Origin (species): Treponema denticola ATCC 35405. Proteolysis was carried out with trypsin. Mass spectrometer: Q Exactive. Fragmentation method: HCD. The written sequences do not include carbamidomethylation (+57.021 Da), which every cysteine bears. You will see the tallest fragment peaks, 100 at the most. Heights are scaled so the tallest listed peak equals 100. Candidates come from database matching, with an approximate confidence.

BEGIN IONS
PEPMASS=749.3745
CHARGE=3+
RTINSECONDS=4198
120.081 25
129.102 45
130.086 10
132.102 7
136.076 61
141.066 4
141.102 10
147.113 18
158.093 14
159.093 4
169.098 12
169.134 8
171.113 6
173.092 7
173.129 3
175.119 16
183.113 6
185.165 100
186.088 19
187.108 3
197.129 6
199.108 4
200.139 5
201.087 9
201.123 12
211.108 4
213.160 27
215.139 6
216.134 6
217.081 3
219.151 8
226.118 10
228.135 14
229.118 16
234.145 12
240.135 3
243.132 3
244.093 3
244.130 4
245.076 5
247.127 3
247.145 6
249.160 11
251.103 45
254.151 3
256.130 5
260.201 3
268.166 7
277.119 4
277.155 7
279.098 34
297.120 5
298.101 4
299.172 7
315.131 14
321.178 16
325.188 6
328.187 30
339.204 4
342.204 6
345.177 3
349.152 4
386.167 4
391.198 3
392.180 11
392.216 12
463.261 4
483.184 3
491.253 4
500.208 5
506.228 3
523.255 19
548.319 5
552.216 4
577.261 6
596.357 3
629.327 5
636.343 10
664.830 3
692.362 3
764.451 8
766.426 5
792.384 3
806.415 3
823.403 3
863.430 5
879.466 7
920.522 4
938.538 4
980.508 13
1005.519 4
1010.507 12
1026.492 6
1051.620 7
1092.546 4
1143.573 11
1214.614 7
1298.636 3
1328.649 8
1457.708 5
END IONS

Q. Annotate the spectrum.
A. 129.102 y1-H2O, 130.086 y1-NH3, 136.076 immonium Y, 147.113 y1, 185.165 a2, 213.160 b2, 216.134 y2-H2O, 234.145 y2, 297.120 internal-NAE-H2O, 299.172 internal-LNA, 315.131 internal-NAE, 321.178 y3, 328.187 b3, 345.177 internal-TDK, 349.152 internal-NAY, 386.167 internal-AENA, 391.198 internal-YLN, 392.180 internal-IDY, 392.216 y4, 491.253 b4, 506.228 y5-NH3, 523.255 y5, 636.343 y6, 664.830 y12^2, 879.466 y8, 980.508 y9, 1143.573 y10, 1214.614 y11, 1328.649 y12, 1457.708 y13

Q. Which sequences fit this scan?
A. VIDYLNAENAYTDKIMASSK
Match confidence: 99%